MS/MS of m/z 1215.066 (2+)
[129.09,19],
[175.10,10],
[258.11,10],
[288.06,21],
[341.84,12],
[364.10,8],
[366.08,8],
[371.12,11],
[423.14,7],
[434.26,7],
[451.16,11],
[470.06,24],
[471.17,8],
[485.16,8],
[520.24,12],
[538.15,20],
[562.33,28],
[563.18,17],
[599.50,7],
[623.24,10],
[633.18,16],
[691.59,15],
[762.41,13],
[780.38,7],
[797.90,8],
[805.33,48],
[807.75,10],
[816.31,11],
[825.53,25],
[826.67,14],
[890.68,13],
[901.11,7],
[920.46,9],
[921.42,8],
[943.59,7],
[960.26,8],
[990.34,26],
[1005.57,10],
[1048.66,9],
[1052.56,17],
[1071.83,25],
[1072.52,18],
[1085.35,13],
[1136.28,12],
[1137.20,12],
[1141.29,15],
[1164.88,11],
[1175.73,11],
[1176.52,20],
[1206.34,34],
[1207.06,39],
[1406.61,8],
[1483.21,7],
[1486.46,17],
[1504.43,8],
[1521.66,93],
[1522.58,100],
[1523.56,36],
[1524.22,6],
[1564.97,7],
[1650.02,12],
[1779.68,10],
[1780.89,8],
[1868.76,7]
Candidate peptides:
1) SAEYSIEKPMEIMDQDKQMR - secure
Modified residues: none
Explained intensity: 47%
Order not fixed by the main ion series: S1-E3, I6-E7, M10-M13, Q15-D16, Q18-M19
Fragment ions:
| m/z | ion |
|---|---|
| 175.10 | y1 |
| 288.06 | b3 |
| 423.14 | a4 |
| 434.26 | y3 |
| 451.16 | b4 |
| 520.24 | b5-H2O |
| 538.15 | b5 |
| 562.33 | y4 |
| 623.24 | a6 |
| 633.18 | b6-H2O |
| 762.41 | b7-H2O |
| 780.38 | b7 |
| 805.33 | y6 |
| 816.31 | y13-H2O²⁺ |
| 825.53 | y13²⁺ |
| 920.46 | y7 |
| 1005.57 | b9 |
| 1206.34 | precursor-H2O²⁺ |
| 1406.61 | y11-H2O |
| 1521.66 | y12 |
| 1522.58 | y12+i |

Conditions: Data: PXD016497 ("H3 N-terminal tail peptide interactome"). organism=Xenopus laevis. Experimental condition: material: egg extract; extract: biotinylated H3.3 N-terminal tail peptide pull-down, streptavidin beads. Digestion enzyme: trypsin. Spectra from Orbitrap Fusion, fragmentation method HCD. Fragment m/z values are accurate only to about 0.5.